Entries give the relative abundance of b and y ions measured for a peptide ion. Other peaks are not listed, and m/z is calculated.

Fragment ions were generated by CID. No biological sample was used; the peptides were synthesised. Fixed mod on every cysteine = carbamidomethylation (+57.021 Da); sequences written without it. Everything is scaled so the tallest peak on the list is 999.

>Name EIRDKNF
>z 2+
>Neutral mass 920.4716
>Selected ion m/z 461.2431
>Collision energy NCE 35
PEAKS
166.086,88 (y1)
262.129,59 (y4^2)
280.129,206 (y2)
321.682,59 (b5^2)
340.180,29 (y5^2)
378.704,999 (b6^2)
396.722,970 (y6^2)
399.235,88 (b3)
408.224,147 (y3)
514.262,176 (b4)
523.251,29 (y4)
642.357,705 (b5)
679.352,118 (y5)
756.400,88 (b6)

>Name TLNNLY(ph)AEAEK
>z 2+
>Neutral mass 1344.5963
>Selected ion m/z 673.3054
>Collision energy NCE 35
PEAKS
215.139,80 (b2)
274.140,20 (y5^2)
276.155,40 (y2)
329.182,70 (b3)
347.193,100 (y3)
395.655,70 (y6^2)
443.225,70 (b4)
452.197,30 (y7^2)
476.235,70 (y4)
509.218,40 (y8^2)
547.272,250 (y5)
556.309,260 (b5)
566.240,999 (y9^2)
622.782,90 (y10^2)
790.302,959 (y6)
799.339,80 (b6)
870.376,30 (b7)
903.386,340 (y7)
999.418,50 (b8)
1017.429,320 (y8)
1070.455,40 (b9)
1131.472,599 (y9)
1199.498,100 (b10)

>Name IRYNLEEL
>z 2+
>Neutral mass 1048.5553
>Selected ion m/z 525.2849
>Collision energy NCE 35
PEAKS
261.145,170 (y2)
270.192,80 (b2)
330.695,10 (b5^2)
390.187,110 (y3)
395.216,120 (b6^2)
433.256,30 (b3)
459.738,999 (b7^2)
468.743,50 (y7^2)
503.271,90 (y4)
547.299,60 (b4)
617.314,10 (y5)
660.383,270 (b5)
780.377,90 (y6)
789.425,799 (b6)
918.468,619 (b7)
936.479,20 (y7)

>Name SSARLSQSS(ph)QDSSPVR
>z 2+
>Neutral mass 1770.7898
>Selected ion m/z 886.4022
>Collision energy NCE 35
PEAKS
371.240,140 (y3)
402.210,20 (b4)
458.272,130 (y4)
515.294,150 (b5)
521.714,20 (y9^2)
545.304,999 (y5)
556.740,30 (b10^2)
614.254,20 (b11^2)
660.331,260 (y6)
685.801,30 (y12^2)
730.384,160 (b7)
763.852,90 (y13^2)
788.390,509 (y7)
799.370,150 (y14^2)
817.416,50 (b8)
955.388,50 (y8)
1042.420,20 (y9)
1112.473,20 (b10)
1227.500,240 (b11)
1257.511,30 (y11)
1370.595,60 (y12)
1401.564,40 (b13)
1597.685,20 (b15)

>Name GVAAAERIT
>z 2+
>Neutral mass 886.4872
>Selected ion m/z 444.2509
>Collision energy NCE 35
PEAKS
157.097,100 (b2)
228.134,220 (b3)
233.150,90 (y2)
295.169,10 (y5^2)
299.171,330 (b4)
328.180,160 (b7^2)
330.687,40 (y6^2)
366.206,509 (y7^2)
370.208,749 (b5)
384.722,809 (b8^2)
389.251,140 (y3)
499.251,90 (b6)
518.293,430 (y4)
589.330,629 (y5)
655.352,360 (b7)
660.367,290 (y6)
731.405,430 (y7)
768.436,999 (b8)

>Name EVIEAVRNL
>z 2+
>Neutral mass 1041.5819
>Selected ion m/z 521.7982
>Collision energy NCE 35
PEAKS
229.118,220 (b2)
246.145,130 (y2)
342.202,140 (b3)
351.201,30 (y6^2)
399.229,30 (b7^2)
402.246,999 (y3)
407.743,360 (y7^2)
456.251,190 (b8^2)
457.277,140 (y8^2)
471.245,110 (b4)
501.314,589 (y4)
542.282,140 (b5)
572.352,609 (y5)
641.350,180 (b6)
701.394,659 (y6)
797.452,200 (b7)
814.478,450 (y7)
911.495,70 (b8)
913.547,30 (y8)

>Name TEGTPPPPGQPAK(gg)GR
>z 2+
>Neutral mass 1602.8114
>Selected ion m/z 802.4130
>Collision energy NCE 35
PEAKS
511.281,120 (y9^2)
559.807,50 (y10^2)
608.333,999 (y11^2)
642.368,40 (y5)
687.368,10 (y13^2)
770.427,10 (y6)
924.501,20 (y8)
962.458,20 (b10)
1021.554,30 (y9)
1118.607,50 (y10)
1215.659,60 (y11)

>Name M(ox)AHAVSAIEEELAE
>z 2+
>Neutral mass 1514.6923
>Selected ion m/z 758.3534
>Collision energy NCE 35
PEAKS
332.182,30 (y3)
356.139,100 (b3)
427.176,20 (b4)
461.224,20 (y4)
463.724,20 (b9^2)
526.244,90 (b5)
528.245,80 (b10^2)
590.267,40 (y5)
592.766,709 (b11^2)
613.276,20 (b6)
649.308,999 (b12^2)
684.313,919 (b7)
719.309,80 (y6)
797.397,170 (b8)
832.393,20 (y7)
926.440,100 (b9)
990.463,40 (y9)
1055.483,80 (b10)
1160.568,40 (y11)
1184.525,160 (b11)
1297.609,120 (b12)

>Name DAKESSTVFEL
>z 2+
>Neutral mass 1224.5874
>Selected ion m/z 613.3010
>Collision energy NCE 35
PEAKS
187.071,10 (b2)
261.145,110 (y2)
315.166,40 (b3)
408.213,440 (y3)
409.698,20 (b8^2)
444.209,60 (b4)
483.232,150 (b9^2)
507.281,110 (y4)
520.269,80 (y9^2)
531.241,160 (b5)
547.754,999 (b10^2)
555.787,30 (y10^2)
618.273,10 (b6)
695.361,110 (y6)
719.321,120 (b7)
782.393,70 (y7)
818.389,869 (b8)
911.436,70 (y8)
965.457,400 (b9)
1039.531,50 (y9)
1094.500,160 (b10)

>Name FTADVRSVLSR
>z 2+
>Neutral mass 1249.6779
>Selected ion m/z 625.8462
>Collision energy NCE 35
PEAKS
249.123,10 (b2)
262.151,20 (y2)
359.222,20 (y6^2)
375.235,20 (y3)
408.756,999 (y7^2)
435.187,20 (b4)
466.270,20 (y8^2)
474.303,20 (y4)
501.788,30 (y9^2)
552.312,20 (y10^2)
561.336,110 (y5)
690.357,20 (b6)
876.457,20 (b8)
989.541,30 (b9)
1076.573,30 (b10)

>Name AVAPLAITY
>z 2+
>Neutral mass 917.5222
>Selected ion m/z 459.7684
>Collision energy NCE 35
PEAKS
171.113,50 (b2)
182.081,200 (y1)
242.150,60 (b3)
283.129,619 (y2)
396.213,539 (y3)
452.287,100 (b5)
467.250,60 (y4)
523.324,959 (b6)
636.408,999 (b7)
677.387,200 (y6)
737.456,370 (b8)
748.424,70 (y7)

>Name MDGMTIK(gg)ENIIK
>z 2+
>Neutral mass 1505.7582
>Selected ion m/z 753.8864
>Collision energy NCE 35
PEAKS
247.075,30 (b2)
260.197,70 (y2)
304.096,200 (b3)
373.281,120 (y3)
429.756,60 (y6^2)
435.137,50 (b4)
446.207,50 (b7^2)
486.298,60 (y7^2)
487.324,300 (y4)
510.728,40 (b8^2)
536.184,130 (b5)
536.822,170 (y8^2)
567.750,20 (b9^2)
602.342,170 (y9^2)
616.366,500 (y5)
624.292,50 (b10^2)
630.853,599 (y10^2)
649.268,200 (b6)
680.834,50 (b11^2)
688.366,280 (y11^2)
858.504,999 (y6)
891.406,200 (b7)
971.588,410 (y7)
1020.449,140 (b8)
1072.636,589 (y8)
1134.492,50 (b9)
1203.677,40 (y9)
1247.576,180 (b10)
1260.698,90 (y10)
1360.660,260 (b11)

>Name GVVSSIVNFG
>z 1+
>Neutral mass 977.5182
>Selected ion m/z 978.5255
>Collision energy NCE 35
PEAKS
343.198,20 (b4)
436.219,10 (y4)
543.314,110 (b6)
549.303,30 (y5)
636.335,20 (y6)
642.382,190 (b7)
723.367,60 (y7)
756.425,200 (b8)
822.436,390 (y8)
903.493,999 (b9)
921.504,30 (y9)